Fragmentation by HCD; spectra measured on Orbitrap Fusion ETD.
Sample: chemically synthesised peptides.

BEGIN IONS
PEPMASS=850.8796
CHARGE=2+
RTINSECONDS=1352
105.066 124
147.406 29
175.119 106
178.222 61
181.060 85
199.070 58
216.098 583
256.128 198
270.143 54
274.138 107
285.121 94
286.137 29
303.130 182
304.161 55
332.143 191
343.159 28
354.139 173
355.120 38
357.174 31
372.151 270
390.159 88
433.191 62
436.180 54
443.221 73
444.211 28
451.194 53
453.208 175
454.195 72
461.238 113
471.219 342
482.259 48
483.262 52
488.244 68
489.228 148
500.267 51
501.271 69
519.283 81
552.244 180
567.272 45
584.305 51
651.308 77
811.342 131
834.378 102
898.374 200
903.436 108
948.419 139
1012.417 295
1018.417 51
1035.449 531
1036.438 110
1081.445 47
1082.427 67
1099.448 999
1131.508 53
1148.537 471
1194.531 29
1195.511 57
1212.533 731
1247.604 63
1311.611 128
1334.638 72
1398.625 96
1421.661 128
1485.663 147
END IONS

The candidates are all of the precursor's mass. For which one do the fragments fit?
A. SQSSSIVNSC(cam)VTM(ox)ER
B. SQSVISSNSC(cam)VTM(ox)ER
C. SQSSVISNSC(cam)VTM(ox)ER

Result: C, SQSSVISNSC(cam)VTM(ox)ER. Matched ions (b and y): 14 for A, 13 for B and 17 for C.

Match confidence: 99%
Annotation: 175.119 [y1 +R]; 304.161 [y2 +E]; 451.194 [y3 +M(ox)]; 552.244 [y4 +T]; 651.308 [y5 +V]; 811.342 [y6 +C(cam)]; 898.374 [y7 +S]; 1012.417 [y8 +N]; 1099.448 [y9 +S]; 1212.533 [y10 +I]; 1311.611 [y11 +V]; 1398.625 [y12 +S]; 1485.663 [y13 +S]; 216.098 [b2 +SQ]; 303.130 [b3 +S]; 390.159 [b4 +S]; 489.228 [b5 +V]; 433.191 [y3-H2O]; 488.244 [y4-CH4SO]; 834.378 [y7-CH4SO]; 948.419 [y8-CH4SO]; 1035.449 [y9-CH4SO]; 1081.445 [y9-H2O]; 1082.427 [y9-NH3]; 1148.537 [y10-CH4SO]; 1194.531 [y10-H2O]; 1195.511 [y10-NH3]; 1247.604 [y11-CH4SO]; 1334.638 [y12-CH4SO]; 1421.661 [y13-CH4SO]; 199.070 [b2-NH3]; 285.121 [b3-H2O]; 372.151 [b4-H2O]; 471.219 [b5-H2O]; 584.305 [b6-H2O]; 1131.508 [b11-H2O]; 461.238 [a5]; 256.128 [SSV-H2O internal]; 274.138 [SSV internal]; 1036.438 [y9-CH4SO isotope]